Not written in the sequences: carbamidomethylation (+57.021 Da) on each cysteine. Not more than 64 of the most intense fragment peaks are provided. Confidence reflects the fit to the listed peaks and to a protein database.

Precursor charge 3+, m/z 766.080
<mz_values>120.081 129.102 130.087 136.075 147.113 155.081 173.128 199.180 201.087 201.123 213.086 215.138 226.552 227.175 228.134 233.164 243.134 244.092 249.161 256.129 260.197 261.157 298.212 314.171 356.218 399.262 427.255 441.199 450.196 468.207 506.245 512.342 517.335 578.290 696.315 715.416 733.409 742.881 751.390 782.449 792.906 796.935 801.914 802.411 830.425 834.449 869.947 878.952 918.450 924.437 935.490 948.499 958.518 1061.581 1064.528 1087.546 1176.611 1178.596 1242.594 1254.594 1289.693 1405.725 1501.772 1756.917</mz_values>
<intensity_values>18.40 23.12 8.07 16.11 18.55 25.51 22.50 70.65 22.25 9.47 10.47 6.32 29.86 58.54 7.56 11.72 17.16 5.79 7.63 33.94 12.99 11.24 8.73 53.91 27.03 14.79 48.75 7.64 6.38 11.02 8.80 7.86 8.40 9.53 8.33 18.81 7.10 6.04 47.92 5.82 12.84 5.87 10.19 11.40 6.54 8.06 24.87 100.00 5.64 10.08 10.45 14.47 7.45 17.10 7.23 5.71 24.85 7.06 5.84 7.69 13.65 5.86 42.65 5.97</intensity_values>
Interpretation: ILEALPGTPDIDLNTSEKELK (prob. 99%)
Molecular formula: C101H170N24O36 | Matched intensity: 75% | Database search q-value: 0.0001 | From protein: Signal recognition particle protein (ffh, H9UBY9) | Protein's organism: Fervidobacterium pennivorans | Residues whose order the peaks leave open: P9-D10, S16-E17, K18-E19
Fragment ions: 129.102 = y1-H2O; 130.087 = y1-NH3; 147.113 = y1; 155.081 = internal-PG; 199.180 = a2; 201.087 = internal-EA; 213.086 = internal-PD; 215.138 = internal-LE-CO; 227.175 = b2; 228.134 = internal-LN; 243.134 = internal-LE; 256.129 = internal-PGT; 260.197 = y2; 314.171 = internal-LEA; 356.218 = b3; 399.262 = a4; 427.255 = b4; 441.199 = internal-PDID; 468.207 = internal-PGTPD; 517.335 = y4; 733.409 = y6; 742.881 = y13-NH3^2; 751.390 = y13^2; 792.906 = y14-H2O^2; 801.914 = y14^2; 802.411 = y14^2 M+1; 830.425 = y15^2; 834.449 = y7; 869.947 = y16-H2O^2; 878.952 = y16^2; 935.490 = y17^2; 948.499 = y8; 1061.581 = y9; 1176.611 = y10; 1289.693 = y11; 1501.772 = y13

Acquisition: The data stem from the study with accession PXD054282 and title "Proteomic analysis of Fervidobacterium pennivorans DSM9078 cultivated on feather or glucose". The sample was obtained from Fervidobacterium pennivorans DSM 9078. Experimental condition: strain: DSM 9078; genome: CP003260. Proteins were proteolysed with trypsin. The instrument was Orbitrap Exploris 480.